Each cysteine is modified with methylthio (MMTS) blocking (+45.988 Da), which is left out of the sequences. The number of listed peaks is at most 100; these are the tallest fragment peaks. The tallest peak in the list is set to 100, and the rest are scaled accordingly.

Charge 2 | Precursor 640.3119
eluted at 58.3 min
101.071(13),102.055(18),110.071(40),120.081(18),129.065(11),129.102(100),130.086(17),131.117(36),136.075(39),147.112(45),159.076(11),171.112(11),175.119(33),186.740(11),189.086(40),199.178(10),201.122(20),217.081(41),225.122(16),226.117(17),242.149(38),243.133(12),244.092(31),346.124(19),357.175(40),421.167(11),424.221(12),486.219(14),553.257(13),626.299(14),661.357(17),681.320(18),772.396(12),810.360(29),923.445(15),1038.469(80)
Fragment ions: y1 147.112, y3 424.221, y4 553.257, y5 681.320, y6 810.360, y7 923.445, y8 1038.469, b2 242.149, b3 357.175, y1-H2O 129.102, y1-NH3 130.086, b2-NH3 225.122, internal QEY 421.167, internal QDLE 486.219, imm Q 101.071, imm E 102.055, imm Y 136.075
Rank 1: IQDLEQEYNK, probability 99%
Calculated monoisotopic mass: 1278.6092 Da | Precursor error: +0.0 ppm | Bonds covered: 7 of 9 | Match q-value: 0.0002 | Protein match: DNA polymerase eta (RAD30, Q04049) | Position in protein: 427-436 | Taxon: Saccharomyces cerevisiae | Neutral mass: 1278.609 Da | Residues the ladder does not order: I1-Q2, Y8-N9

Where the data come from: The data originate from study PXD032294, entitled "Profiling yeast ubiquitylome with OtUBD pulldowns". The sample is from Saccharomyces cerevisiae. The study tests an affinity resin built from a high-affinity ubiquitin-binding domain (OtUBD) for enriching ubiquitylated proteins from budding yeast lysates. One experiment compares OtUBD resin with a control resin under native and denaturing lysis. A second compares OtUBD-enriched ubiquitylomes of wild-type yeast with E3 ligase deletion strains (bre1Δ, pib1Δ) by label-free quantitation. The sample: material: whole cell lysate, affinity pulldown eluate; medium: YPD; time: mid-exponential phase. Proteolytic enzyme: trypsin. The mass spectrometer used for acquisition was Q Exactive.